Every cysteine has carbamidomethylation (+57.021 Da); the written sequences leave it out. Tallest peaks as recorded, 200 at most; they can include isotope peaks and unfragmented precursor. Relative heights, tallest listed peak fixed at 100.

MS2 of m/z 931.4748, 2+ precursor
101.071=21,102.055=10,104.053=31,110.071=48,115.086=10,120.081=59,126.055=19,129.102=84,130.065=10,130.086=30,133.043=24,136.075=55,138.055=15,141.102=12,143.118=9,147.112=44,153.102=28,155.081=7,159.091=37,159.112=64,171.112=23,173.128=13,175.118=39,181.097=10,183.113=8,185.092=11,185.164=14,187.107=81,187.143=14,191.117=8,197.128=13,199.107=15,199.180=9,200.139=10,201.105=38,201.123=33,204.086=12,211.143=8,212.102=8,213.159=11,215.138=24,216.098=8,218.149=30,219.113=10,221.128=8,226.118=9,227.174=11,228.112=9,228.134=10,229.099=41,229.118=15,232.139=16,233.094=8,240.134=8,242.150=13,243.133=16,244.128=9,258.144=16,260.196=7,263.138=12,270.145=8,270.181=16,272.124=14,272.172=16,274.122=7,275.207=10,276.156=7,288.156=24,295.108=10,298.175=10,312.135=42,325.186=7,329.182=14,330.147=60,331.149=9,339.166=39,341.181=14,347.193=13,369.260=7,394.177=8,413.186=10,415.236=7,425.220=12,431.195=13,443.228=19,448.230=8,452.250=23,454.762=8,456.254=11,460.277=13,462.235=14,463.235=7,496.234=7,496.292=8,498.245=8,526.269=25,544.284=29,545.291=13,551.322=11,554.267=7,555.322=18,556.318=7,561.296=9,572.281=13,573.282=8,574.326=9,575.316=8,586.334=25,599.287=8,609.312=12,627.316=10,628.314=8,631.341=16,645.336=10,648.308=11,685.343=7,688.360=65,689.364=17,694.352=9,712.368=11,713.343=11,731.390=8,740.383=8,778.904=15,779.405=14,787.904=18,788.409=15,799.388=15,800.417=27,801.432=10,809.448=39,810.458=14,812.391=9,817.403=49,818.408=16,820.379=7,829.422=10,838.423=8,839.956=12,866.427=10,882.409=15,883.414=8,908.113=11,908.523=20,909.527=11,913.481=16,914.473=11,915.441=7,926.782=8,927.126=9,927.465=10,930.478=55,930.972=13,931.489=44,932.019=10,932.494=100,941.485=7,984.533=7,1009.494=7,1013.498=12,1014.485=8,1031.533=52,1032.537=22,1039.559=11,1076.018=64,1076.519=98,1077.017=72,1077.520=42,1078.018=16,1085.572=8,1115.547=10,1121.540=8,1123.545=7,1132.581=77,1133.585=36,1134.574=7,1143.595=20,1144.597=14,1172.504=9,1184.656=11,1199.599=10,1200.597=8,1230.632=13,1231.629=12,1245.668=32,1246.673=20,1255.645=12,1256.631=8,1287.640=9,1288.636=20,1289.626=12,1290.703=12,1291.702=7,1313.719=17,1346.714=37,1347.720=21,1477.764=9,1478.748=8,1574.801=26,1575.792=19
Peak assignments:
147.11  y1 +K
218.15  y2 +A
347.19  y3 +E
460.28  y4 +L
631.34  y6 +GN
688.36  y7 +G
817.40  y8 +E
1031.53  y10 +TL
1132.58  y11 +T
1245.67  y12 +L
1346.71  y13 +T
1477.76  y14 +M
1574.80  y15 +P
787.90  y15++
838.42  y16++ +T
187.11  b2 +SV
288.16  b3 +T
1288.64  b13
129.10  y1-H2O
130.09  y1-NH3
200.14  y2-H2O
201.12  y2-NH3
329.18  y3-H2O
799.39  y8-H2O
1115.55  y11-NH3
778.90  y15-H2O++
829.42  y16-H2O++
270.15  b3-H2O
599.29  b6-H2O
712.37  b7-H2O
159.11  a2
298.18  int VTP
312.14  int TPM-H2O
330.15  int TPM
431.20  int TPMT
443.23  int PMTL
102.06  imm. E
104.05  imm. M
331.15  int TPM isotope
689.36  y7 isotope
779.41  y15-H2O++ isotope
788.41  y15++ isotope
818.41  y8 isotope
1032.54  y10 isotope
1133.59  y11 isotope
1246.67  y12 isotope
1347.72  y13 isotope
1575.79  y15 isotope
Rank 1: SVTPMTLTTLEGGNLEAK
Reliability: 0.99
Precursor error: -8.2 ppm | Explained intensity: 35% | Bonds covered: 15 of 17 | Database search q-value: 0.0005 | Neutral mass: 1860.935 Da | Termini: one end was not made by the enzyme | Order taken from the database: S1-V2, T9-L10

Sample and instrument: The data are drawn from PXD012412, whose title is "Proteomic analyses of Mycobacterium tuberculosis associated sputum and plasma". Species listed for the study: Mycobacterium tuberculosis and Homo sapiens. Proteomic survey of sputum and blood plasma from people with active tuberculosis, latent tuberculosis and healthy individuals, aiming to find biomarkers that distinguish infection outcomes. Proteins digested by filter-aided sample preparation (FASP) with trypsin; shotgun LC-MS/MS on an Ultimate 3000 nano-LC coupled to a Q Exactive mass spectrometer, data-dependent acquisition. Conditions of this sample: extract: FASP tryptic digest. Enzyme: trypsin. Mass spectrometer: Q Exactive. Fragmentation method: HCD.